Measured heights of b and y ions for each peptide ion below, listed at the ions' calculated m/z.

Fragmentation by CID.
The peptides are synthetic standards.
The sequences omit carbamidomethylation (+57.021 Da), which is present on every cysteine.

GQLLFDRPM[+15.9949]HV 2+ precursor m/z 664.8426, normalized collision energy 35
(186.0873, 0.021) (b2)
(255.1452, 0.125) (y2)
(299.1714, 0.500) (b3)
(385.6843, 0.010) (y6 2+)
(402.1806, 0.031) (y3)
(412.2554, 0.167) (b4)
(459.2185, 0.052) (y7 2+)
(499.2333, 0.208) (y4)
(515.7606, 0.323) (y8 2+)
(537.7737, 0.031) (b9 2+)
(559.3239, 0.094) (b5)
(572.3026, 0.500) (y9 2+)
(606.3032, 1.000) (b10 2+)
(636.3319, 0.042) (y10 2+)
(655.3344, 0.740) (y5)
(674.3508, 0.125) (b6)
(770.3614, 0.458) (y6)
(830.4519, 0.406) (b7)
(917.4298, 0.948) (y7)
(927.5047, 0.021) (b8)
(1030.5139, 0.375) (y8)
(1074.5400, 0.229) (b9)
(1143.5979, 0.156) (y9)

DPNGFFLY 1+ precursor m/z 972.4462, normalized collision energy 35
(384.1514, 0.010) (b4)
(531.2198, 0.150) (b5)
(678.2882, 0.360) (b6)
(760.3665, 0.020) (y6)
(791.3723, 1.000) (b7)
(857.4192, 0.020) (y7)

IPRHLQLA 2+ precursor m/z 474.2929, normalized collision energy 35
(203.1390, 0.070) (y2)
(331.1976, 0.030) (y3)
(367.2452, 0.020) (b3)
(373.2270, 0.860) (b6 2+)
(417.7509, 0.220) (y7 2+)
(429.7690, 1.000) (b7 2+)
(444.2816, 0.020) (y4)
(504.3041, 0.070) (b4)
(581.3406, 0.030) (y5)
(617.3882, 0.150) (b5)
(737.4417, 0.030) (y6)
(745.4468, 0.190) (b6)
(834.4944, 0.040) (y7)